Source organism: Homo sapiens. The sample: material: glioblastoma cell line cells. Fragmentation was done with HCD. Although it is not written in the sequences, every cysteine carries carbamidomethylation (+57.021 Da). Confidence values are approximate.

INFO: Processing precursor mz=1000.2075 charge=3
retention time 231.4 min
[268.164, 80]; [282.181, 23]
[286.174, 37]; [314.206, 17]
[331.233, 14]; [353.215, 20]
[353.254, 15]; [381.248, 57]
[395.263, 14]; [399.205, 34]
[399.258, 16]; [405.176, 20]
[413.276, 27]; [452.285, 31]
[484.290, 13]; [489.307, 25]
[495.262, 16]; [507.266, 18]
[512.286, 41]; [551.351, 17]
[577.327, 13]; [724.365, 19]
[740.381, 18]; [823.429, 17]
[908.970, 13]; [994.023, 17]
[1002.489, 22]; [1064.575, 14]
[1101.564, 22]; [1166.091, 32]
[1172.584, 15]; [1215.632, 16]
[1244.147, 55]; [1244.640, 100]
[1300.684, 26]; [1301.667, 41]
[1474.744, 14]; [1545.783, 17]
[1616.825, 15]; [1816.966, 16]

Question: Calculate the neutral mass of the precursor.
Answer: 2997.601 Da, which is the difference m/z − 1.00728 multiplied by 3.

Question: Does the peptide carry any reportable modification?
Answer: None to report.

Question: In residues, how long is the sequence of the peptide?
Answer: 28 amino acid residues.

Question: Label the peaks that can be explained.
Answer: 268.16 b3-H2O, 286.17 b3, 314.21 y3-NH3, 331.23 y3, 381.25 b4-H2O, 399.26 b4, 413.28 int(VSIL), 551.35 b6-H2O, 724.37 y6, 823.43 y7, 908.97 y16++, 994.02 y18++, 1064.58 y9, 1101.56 y20++, 1166.09 y21++, 1215.63 y22++, 1244.15 y23++, 1244.64 y23++ iso1, 1300.68 y24++, 1474.74 y12, 1545.78 y13, 1616.83 y14

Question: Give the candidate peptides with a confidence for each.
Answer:
#1 VVSILGVESQAVSLAACHLLQVMFDALK: 99%

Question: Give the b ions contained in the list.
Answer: b3 and b4.